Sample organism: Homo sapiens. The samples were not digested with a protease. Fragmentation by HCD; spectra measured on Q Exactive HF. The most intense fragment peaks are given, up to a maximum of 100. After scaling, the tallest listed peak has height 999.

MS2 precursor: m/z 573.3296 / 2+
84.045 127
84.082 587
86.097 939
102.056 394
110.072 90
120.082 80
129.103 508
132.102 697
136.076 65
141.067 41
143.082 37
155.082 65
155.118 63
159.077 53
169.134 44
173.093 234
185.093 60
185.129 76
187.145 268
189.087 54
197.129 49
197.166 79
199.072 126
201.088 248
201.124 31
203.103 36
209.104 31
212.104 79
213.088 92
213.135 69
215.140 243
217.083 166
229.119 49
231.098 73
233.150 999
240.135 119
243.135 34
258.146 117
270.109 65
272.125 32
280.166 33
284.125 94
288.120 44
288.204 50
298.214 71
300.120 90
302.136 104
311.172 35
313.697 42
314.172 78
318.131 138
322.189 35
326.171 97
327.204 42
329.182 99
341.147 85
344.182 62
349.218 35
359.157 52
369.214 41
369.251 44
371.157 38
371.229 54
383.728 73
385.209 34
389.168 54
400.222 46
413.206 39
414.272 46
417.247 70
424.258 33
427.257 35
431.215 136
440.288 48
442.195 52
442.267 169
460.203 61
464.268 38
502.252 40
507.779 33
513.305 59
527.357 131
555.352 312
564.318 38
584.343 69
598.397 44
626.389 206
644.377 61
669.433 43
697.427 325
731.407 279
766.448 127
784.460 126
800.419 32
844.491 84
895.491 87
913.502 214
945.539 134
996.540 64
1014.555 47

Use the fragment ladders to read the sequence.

Charge 2+ and m/z 573.3296 put the neutral mass of the precursor at 1144.645 Da.

b-ion ladder, read starting at the N-terminus, from a single proton (1.007):
b2 258.146: +257.139 = tentatively E + K, or R + T, order unknown
b3 329.182: +71.036 = A
b4 442.267: +113.085 = L/I
b5 555.352: +113.085 = L/I
b6 626.389: +71.037 = A
b7 697.427: +71.038 = A
b8 784.460: +87.033 = S
b9 913.502: +129.042 = E
b10 1014.555: +101.053 = T
From the end of the b ladder to the whole peptide (MH+, less water): 113.09 = L/I

Reading, N- to C-terminus: (257.139 Da)ALLAASETL (unresolved stretches are given as masses). L is written for L/I.

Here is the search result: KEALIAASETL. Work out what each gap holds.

The gap of 257.139 is KE, calculated 257.138.
The peptide's calculated mass is 1144.634 Da.

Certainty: secure
Labelled peaks: 233.150 y2+, 86.097 immonium L/I, 132.102 y1+, 84.082 immonium K-NH3, 102.056 immonium E, 697.427 b7+, 555.352 b5+, 201.088 internal EA, 215.140 y2-H2O+, 173.093 internal EA-CO, 913.502 b9+, 626.389 b6+, 442.267 b4+, 217.083 internal SE, 318.131 internal SET, 431.215 y4-H2O+, 527.357 a5+, 84.045 immonium E-H2O, 766.448 b8-H2O+, 784.460 b8+, 199.072 internal SE-H2O, 240.135 b2-H2O+, 258.146 b2+, 329.182 b3+, 213.088 internal ET-H2O, 300.120 internal SET-H2O, 895.491 b9-H2O+, 314.172 internal EAL, 185.129 internal AL, 383.728 b8-H2O++, 231.098 internal ET, 298.214 internal ALI, 270.109 internal ASE-H2O, 996.540 b10-H2O+, 344.182 y3-H2O+, 389.168 internal ASET, 189.087 internal SE-CO, 159.077 internal AS, 359.157 internal AASE, 1014.555 b10+, 414.272 a4+, 288.120 internal ASE, 598.397 a6+, 369.251 internal ALIA, 669.433 a7+, 313.697 b6++, 141.067 internal AS-H2O, 502.252 y5-H2O+, 564.318 precursor-H2O++, 143.082 internal AA, 203.103 internal ET-CO, 427.257 internal EALI, 349.218 b7++, 311.172 b3-H2O+, 507.779 b10++, 424.258 b4-H2O+